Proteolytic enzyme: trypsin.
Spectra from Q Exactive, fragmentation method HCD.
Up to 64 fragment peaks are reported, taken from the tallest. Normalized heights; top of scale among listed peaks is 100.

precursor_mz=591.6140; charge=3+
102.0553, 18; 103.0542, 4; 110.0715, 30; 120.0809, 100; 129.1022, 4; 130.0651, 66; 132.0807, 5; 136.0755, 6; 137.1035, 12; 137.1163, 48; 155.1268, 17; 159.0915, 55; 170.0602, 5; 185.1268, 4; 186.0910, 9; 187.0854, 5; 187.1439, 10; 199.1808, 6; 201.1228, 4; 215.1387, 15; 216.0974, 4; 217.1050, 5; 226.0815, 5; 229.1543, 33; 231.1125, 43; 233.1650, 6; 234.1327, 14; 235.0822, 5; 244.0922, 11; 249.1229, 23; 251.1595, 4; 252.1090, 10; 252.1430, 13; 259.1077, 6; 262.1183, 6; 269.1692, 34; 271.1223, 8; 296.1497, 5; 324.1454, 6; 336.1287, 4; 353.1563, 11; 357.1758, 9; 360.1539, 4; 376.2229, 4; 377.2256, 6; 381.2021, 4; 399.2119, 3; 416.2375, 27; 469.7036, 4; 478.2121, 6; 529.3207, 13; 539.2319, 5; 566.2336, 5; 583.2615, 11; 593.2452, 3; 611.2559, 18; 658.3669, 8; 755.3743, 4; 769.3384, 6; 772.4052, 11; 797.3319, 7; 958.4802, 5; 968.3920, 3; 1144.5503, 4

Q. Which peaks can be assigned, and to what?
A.
y1 +K[Label:13C(6)15N(2)]: 155.1268
y2 +N: 269.1692
y3 +F: 416.2375
y4 +L: 529.3207
y5 +E: 658.3669
y6 +N: 772.4052
y7 +W: 958.4802
y1-H2O: 137.1163
y2-H2O: 251.1595
y2-NH3: 252.1430
y3-NH3: 399.2119
y6-NH3: 755.3743
b2-H2O: 259.1077
b3-H2O: 360.1539
b5-H2O: 611.2559
b6-H2O: 797.3319
a1: 102.0553
a2: 249.1229
internal-TN: 216.0974
internal-NE-H2O: 226.0815
internal-NE: 244.0922
internal-NH: 252.1090
internal-FN: 262.1183
internal-HW-CO: 296.1497
internal-HW: 324.1454
internal-TNH: 353.1563
internal-NEL: 357.1758
internal-TNHW: 539.2319
H immonium: 110.0715
F immonium: 120.0809
W immonium: 159.0915

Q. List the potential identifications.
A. EFTNHWWNELFNK[Label:13C(6)15N(2)]
Conf.: almost certain

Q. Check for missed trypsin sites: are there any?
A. Zero missed sites.

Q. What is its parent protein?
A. G patch domain-containing protein 4 (GPATCH4, Q5T3I0), residues 59 to 71.

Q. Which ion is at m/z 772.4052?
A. m/z 772.4052 is assigned as y6, that is, the last 6 residues (NELFNK), charge 1+.

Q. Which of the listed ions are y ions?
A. y1, y2, y3, y4, y5, y6 and y7.